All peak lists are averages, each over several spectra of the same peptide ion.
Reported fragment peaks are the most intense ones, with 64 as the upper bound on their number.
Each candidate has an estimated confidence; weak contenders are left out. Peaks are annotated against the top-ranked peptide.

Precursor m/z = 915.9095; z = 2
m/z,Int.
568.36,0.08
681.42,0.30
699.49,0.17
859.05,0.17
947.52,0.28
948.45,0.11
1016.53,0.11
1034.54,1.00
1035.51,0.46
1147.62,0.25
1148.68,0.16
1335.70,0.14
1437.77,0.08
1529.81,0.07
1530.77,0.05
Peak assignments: 699.49 -> b7-H3PO4, 947.52 -> y9, 948.45 -> y9 isotope, 1016.53 -> y10-H2O, 1034.54 -> y10, 1035.51 -> y10 isotope, 1147.62 -> y11, 1148.68 -> y11 isotope, 1335.70 -> y13, 1529.81 -> b15-H3PO4, 1530.77 -> b15-H3PO4 isotope
ID: S[+79.9663]LNTSTISDANNTDLGK (0.75); or SLNT[+79.9663]STISDANNTDLGK (0.10); or SLNTS[+79.9663]TISDANNTDLGK (0.05)
The peaks do not settle the modification site.

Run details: Species: Plasmodium falciparum. Ion dissociation was performed by CID. Expect fragment mass errors of up to 0.5 m/z.